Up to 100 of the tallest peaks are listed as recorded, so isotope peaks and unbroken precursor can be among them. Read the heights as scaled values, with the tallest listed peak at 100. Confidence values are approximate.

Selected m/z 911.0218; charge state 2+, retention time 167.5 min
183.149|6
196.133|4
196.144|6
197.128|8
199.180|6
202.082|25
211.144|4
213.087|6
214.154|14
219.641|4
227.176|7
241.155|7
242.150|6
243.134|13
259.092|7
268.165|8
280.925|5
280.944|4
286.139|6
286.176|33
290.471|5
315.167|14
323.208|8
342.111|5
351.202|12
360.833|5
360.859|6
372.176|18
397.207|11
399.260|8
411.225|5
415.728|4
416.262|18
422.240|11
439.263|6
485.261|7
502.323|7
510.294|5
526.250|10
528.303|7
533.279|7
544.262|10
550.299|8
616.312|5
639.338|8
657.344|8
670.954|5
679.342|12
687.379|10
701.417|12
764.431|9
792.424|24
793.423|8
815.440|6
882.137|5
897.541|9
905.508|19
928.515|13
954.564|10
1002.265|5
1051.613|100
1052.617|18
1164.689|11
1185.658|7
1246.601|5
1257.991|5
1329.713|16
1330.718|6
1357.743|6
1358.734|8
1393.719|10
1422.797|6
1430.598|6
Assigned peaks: y4 = 502.323; y6 +AQ = 701.417; y8 +PV = 897.541; y9 +G = 954.564; y10 +P = 1051.613; y11 +L = 1164.689; b3 +TAL = 286.176; b4 +L = 399.260; b5 +E = 528.303; b6 +E = 657.344; b3-H2O = 268.165; b5-H2O = 510.294; b6-H2O = 639.338; PGPV internal = 351.202; LEE internal = 372.176; ELPG internal = 397.207; PGPVA internal = 422.240; LLEE internal = 485.261; PGPVAQ internal = 550.299; y10 13C = 1052.617
Interpretation: TALLEELPGPVAQELIK
Probability: 99%
Alternative assignments: none
Modifications: none; Molecular formula: C83H141N19O26; Calculated monoisotopic mass: 1820.0295 Da; Precursor mass error: -0.3 ppm; Intensity explained: 42%; Cleavages seen: 9 of 16; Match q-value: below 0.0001; Organism: Chlorobaculum tepidum; Precursor neutral mass: 1820.029 Da; Order not fixed by the main ion series: T1-L3, P10-V11, A12-Q13, E14-K17

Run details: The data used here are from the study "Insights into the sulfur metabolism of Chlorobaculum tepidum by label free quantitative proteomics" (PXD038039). The sample was obtained from Chlorobaculum tepidum TLS. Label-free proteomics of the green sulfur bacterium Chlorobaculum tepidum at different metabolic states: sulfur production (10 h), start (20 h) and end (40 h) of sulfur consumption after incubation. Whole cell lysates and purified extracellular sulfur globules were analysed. Sample details: material: whole cell lysate; time: 40 hours post incubation. The sample was digested using trypsin. Spectra were acquired by HCD fragmentation.